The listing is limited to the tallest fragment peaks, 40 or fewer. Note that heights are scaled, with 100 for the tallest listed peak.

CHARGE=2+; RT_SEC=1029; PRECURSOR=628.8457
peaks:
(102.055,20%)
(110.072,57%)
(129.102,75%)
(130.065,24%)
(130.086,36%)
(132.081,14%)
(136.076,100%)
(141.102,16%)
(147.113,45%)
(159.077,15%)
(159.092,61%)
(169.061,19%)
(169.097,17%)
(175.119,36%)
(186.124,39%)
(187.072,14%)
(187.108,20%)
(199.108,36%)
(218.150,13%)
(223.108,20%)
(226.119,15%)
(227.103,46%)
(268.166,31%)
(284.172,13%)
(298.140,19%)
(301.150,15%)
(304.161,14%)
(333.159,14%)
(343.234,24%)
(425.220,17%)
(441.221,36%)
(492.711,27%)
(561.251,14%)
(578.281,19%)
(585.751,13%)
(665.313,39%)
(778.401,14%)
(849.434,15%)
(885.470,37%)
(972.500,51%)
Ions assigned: y1 147.11 | y2 218.15 | y8 885.47 | y9 972.50 | y1-H2O 129.10 | y1-NH3 130.09 | b2-NH3 268.17 | immonium E 102.06
Call: VK(cam)SPELQAEAK (35%)
Observed mass: 1255.677 Da

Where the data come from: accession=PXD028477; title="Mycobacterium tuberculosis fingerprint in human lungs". Organisms in this study: Homo sapiens and Mycobacterium tuberculosis H37Rv. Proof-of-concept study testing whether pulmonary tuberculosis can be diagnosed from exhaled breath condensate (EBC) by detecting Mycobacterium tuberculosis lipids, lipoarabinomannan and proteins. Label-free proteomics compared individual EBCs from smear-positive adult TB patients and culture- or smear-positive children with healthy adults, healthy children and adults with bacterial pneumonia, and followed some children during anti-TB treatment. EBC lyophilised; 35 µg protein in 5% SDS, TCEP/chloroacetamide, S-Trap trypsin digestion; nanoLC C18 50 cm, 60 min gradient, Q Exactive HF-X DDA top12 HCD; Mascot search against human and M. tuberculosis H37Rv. Sample conditions: material: exhaled breath condensate; extract: total protein, trypsin digest. Digestion of the proteins employed trypsin. Analysis was carried out on Q Exactive HF-X.